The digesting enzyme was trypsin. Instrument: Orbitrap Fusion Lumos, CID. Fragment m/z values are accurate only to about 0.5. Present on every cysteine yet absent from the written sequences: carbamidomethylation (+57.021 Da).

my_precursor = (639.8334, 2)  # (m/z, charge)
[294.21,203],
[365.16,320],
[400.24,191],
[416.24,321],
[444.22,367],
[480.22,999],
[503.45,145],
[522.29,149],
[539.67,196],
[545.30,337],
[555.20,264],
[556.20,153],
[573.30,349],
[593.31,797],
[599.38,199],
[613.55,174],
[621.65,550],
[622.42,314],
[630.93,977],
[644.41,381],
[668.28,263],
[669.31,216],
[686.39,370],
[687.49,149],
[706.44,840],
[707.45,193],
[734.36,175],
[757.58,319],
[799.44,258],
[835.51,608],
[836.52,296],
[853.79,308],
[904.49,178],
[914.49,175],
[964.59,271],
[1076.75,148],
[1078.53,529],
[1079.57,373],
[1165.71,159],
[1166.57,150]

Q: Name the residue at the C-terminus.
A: Lysine, K.

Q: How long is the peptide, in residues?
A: Residues: 11.

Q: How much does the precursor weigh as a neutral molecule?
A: 1277.652 Da. Working: subtract the proton mass 1.00728 from the m/z, then multiply by 2.

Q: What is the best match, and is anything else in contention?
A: LSNEELLDAFK
Probability: 99%
Also possible: nothing close

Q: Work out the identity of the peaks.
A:
294.21,y2
365.16,y3
480.22,y4
593.31,y5
706.44,y6
835.51,y7
964.59,y8
1078.53,y9
1165.71,y10
444.22,b4
573.30,b5
686.39,b6
799.44,b7
914.49,b8
555.20,b5-H2O
668.28,b6-H2O
416.24,a4
630.93,parent-H2O 2+
687.49,b6 iso1
707.45,y6 iso1
836.52,y7 iso1
1079.57,y9 iso1